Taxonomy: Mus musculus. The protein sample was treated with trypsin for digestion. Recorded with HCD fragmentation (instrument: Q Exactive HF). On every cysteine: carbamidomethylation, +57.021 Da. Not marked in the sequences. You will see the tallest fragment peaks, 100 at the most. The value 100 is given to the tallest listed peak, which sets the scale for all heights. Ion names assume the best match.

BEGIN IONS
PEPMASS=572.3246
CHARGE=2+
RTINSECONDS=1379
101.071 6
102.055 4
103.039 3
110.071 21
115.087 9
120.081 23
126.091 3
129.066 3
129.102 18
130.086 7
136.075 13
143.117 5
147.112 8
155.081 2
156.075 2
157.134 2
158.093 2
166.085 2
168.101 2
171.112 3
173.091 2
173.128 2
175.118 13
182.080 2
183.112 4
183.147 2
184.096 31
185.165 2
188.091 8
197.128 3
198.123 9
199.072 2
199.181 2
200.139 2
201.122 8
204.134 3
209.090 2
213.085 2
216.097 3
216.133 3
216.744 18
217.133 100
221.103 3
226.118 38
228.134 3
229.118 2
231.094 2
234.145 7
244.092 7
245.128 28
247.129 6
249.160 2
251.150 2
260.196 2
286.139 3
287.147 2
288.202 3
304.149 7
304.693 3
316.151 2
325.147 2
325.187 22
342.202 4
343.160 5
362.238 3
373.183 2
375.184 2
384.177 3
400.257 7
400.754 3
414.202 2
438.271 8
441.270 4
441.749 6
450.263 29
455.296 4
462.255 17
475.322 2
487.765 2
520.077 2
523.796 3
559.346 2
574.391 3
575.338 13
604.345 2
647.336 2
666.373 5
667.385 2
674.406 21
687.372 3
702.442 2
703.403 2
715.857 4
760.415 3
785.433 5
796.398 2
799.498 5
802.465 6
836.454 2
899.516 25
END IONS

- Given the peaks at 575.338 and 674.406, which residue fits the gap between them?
  Between the peaks lies a gap of 99.068, matching valine (V), for which the residue mass is 99.068.

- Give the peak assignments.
  a2 = 217.133; int PQ = 226.118; y7²⁺ = 450.263; b2 = 245.128; y7 = 899.516; immonium F = 120.081; int PQV = 325.187; y5 = 674.406; y1-H2O = 129.102; y3 = 462.255; y4 = 575.338; int PQ-CO = 198.123; int PQVI = 438.271; y1 = 147.112; y2 = 234.145; y1-NH3 = 130.086; y6 = 802.465; immonium Q = 101.071; y7-NH3²⁺ = 441.749; y6-NH3 = 785.433; int VIK(+100.02) = 441.270; int IK(+100.02) = 342.202; int QV = 228.134; y8²⁺ = 523.796; y2-H2O = 216.133; int QV-CO = 200.139; int K(+100.02)S = 316.151

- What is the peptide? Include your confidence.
  1. PFPQVIK(+100.02)SK (90%)

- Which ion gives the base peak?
  m/z 217.133 is a2: the first 2 residues (PF), charge 1+, minus CO.

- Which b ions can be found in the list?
  b2.